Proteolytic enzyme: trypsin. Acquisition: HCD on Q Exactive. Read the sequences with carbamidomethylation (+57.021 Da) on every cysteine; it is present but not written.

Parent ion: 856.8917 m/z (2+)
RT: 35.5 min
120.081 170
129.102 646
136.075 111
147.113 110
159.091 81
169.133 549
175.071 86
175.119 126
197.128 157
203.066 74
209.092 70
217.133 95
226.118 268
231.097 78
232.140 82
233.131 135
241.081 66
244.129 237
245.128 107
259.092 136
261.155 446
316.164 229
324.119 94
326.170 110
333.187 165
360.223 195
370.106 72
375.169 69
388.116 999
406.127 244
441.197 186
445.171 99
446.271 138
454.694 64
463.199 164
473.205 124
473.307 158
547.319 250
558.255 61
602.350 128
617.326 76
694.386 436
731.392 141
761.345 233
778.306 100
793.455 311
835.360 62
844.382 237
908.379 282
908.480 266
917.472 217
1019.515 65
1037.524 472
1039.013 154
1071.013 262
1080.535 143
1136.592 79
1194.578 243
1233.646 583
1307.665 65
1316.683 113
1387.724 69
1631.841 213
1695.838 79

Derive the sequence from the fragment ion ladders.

Precursor neutral mass is 1711.769 Da (m/z 856.8917, charge state 2+).

y ladder (C-terminus first), start = water + proton (19.018):
y1 147.113: +128.095 = K
y2 261.155: +114.042 = N
y3 360.223: +99.068 = V
y4 473.307: +113.084 = L/I
y5 602.350: +129.043 = E
y6 731.392: +129.042 = E
y7 917.472: +186.080 = W
y8 1080.535: +163.063 = Y
y9 1194.578: +114.043 = N
y10 1307.665: +113.087 = L/I
What remains between the final y ion and the whole peptide (MH+)? 405.11 = a gap, left open

Reading the b ions from the N-terminus, with a proton (1.007) as the start:
b2 259.092: +258.085 = a mass that would fit E + E
b3 406.127: +147.035 = M(+15.99)

That gives [258.085]M(+15.99)LNYWEELVNK; these steps do not settle the rest. L stands for leucine or isoleucine, which have the same mass.

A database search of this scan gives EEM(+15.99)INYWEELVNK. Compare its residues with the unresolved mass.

The gap of 258.085 is EE, calculated 258.085.
Whole peptide: calculated 1711.776 Da, measured 1711.769.

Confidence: 99%
Peak assignments: 388.116 b3-H2O+, 129.102 y1-H2O+, 261.155 y2+, 406.127 b3+, 1194.578 y9+, 244.129 y2-NH3+, 917.472 y7+, 360.223 y3+, 473.307 y4+, 1080.535 y8+, 731.392 y6+, 259.092 b2+, 602.350 y5+, 136.075 immonium Y, 147.113 y1+, 778.306 b6-H2O+, 445.171 internal WEE, 159.091 immonium W, 231.097 a2+, 375.169 internal M(+15.99)IN, 241.081 b2-H2O+, 1307.665 y10+, 558.255 internal WEEL